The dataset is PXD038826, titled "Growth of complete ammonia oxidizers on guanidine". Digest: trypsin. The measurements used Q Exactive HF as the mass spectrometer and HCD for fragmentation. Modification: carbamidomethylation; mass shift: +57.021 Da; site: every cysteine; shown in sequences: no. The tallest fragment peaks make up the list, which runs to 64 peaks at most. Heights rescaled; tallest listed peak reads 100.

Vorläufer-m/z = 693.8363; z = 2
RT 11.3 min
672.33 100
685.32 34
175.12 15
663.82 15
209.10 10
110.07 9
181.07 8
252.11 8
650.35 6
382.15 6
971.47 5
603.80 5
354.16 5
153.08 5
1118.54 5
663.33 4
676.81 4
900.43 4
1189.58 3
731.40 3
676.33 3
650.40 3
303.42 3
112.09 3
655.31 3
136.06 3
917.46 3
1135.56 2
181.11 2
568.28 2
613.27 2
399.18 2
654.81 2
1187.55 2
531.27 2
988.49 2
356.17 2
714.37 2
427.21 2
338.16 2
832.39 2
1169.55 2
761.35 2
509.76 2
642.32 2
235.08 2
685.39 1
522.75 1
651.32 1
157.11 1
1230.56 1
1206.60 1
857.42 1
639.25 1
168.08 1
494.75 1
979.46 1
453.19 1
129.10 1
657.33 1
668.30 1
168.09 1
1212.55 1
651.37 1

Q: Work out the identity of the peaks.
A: y1 175.12, y6 731.40, y8 917.46, y9 988.49, y9^2 494.75, y10 1135.56, y10^2 568.28, y11 1206.60, y11^2 603.80, b1 181.07, b2 252.11, b3 399.18, b11 1212.55, y1-H2O 157.11, y6-NH3 714.37, y8-NH3 900.43, y9-NH3 971.47, y10-NH3 1118.54, y11-NH3 1189.58, a1 153.08, precursor-NH3^2 685.32, immonium H 110.07, immonium R-NH3 112.09

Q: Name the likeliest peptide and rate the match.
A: [+43.0058]-HAFAGESQANRR, probability 90%